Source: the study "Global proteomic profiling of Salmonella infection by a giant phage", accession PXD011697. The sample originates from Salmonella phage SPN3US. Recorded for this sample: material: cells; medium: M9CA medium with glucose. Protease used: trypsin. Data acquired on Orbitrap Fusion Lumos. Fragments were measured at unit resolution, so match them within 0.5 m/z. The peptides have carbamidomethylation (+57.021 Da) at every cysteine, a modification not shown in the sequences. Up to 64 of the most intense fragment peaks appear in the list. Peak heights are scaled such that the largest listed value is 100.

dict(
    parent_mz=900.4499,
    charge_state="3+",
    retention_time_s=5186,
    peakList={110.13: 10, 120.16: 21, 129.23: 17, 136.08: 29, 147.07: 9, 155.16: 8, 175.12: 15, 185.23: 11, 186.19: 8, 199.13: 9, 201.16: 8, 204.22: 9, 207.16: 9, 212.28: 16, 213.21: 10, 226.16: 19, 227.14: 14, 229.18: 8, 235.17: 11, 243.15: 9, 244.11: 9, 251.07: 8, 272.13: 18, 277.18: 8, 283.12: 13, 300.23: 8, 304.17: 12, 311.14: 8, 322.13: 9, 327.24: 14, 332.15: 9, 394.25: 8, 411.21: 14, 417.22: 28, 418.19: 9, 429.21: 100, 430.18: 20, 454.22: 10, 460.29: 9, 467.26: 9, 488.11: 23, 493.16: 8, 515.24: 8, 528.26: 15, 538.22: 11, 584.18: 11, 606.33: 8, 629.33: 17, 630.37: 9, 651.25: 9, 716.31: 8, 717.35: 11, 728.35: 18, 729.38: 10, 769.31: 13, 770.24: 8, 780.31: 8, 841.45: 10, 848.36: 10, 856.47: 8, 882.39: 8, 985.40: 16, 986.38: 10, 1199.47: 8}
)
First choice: AYSYVNAPDNPNLEFYLVTVPQGK
Confidence in the match: confident
Modified residues: none; Molecular formula: C125H183N29O38; Calculated mass: 2698.3279 Da; Cleavages seen: 12 of 23; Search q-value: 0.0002; Measured neutral mass: 2698.328 Da
Peaks accounted for: 120.16: imm(F), 136.08: imm(Y), 147.07: y(1), 204.22: y(2), 207.16: a(2), 235.17: b(2), 304.17: b(3)-H2O, 322.13: b(3), 332.15: y(3), 411.21: y(4)-H2O, 429.21: y(4), 430.18: y(4) 13C, 528.26: y(5), 584.18: b(5), 629.33: y(6), 728.35: y(7), 729.38: y(7) 13C, 769.31: b(7), 770.24: b(7) 13C, 841.45: y(8), 848.36: b(15)++ or b(8)-H2O